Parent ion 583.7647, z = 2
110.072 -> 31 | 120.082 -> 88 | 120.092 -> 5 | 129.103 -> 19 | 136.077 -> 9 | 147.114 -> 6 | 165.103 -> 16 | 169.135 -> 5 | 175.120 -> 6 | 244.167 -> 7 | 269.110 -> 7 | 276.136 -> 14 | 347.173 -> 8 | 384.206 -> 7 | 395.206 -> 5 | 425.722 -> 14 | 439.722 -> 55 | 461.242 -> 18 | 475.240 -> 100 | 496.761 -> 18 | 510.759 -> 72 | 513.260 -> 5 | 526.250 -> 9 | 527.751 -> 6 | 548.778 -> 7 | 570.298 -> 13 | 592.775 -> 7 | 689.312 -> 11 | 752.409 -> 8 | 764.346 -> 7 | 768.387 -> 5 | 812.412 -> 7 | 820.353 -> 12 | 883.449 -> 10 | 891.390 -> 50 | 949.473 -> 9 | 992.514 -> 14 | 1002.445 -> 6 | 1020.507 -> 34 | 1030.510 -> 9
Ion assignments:
mz,ion
175.120,y1
395.206,y3
526.250,y4
689.312,y5
820.353,y6
891.390,y7
276.136,b2
347.173,b3
120.082,immonium F
136.077,immonium Y
Putative IDs:
#1 FQAMYMGYR 0.99
Modifications: none; Calculated mass: 1165.5049 Da; Mass error: +8.5 ppm; Share of listed intensity explained: 29%; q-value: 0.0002; From protein: Acylneuraminate cytidylyltransferase (C3Y92_03640, A0A4P6HGZ9); Residues: 189-197

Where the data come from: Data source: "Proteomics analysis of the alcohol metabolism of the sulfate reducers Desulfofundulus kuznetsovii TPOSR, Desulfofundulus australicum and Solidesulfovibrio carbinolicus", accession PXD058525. The protease here was trypsin. MS/MS on Orbitrap Exploris 480, fragmentation by HCD.